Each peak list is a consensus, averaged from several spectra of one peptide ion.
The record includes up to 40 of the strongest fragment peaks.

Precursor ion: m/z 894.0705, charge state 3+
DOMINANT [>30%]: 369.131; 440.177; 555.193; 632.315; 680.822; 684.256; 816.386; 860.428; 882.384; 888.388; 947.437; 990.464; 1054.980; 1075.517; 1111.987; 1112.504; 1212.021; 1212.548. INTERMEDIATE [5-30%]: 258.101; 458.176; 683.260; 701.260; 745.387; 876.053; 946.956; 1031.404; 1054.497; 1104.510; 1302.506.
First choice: EQEADQSNFRDPSTNTDLEVQEK
Estimated probability: 99%
Not ruled out: nothing close
Molecular formula: C109H170N32O47
Monoisotopic mass: 2679.1896 Da
Backbone bonds with an ion: 11 of 22
Order not shown by the fragments: E1-Q2, E3-A4, N8-F9, R10-D11, P12-T14, N15-T16, E19-K23
Annotated peaks:
258.101,b2
369.131,b3-H2O
440.177,b4-H2O
458.176,b4
555.193,b5-H2O
632.315,y5
680.822,y12++
683.260,b6-H2O
684.256,b6-NH3
701.260,b6
745.387,y6
816.386,y14++
860.428,y7
888.388,p-NH3+++
946.956,y16++
990.464,y17++
1031.404,b9-H2O
1054.497,y18++
1075.517,y9
1111.987,y19++
1112.504,y19++ isotope
1212.021,y21++
1302.506,b11-H2O

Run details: organism=Zea mays. The spectra were recorded with CID fragmentation.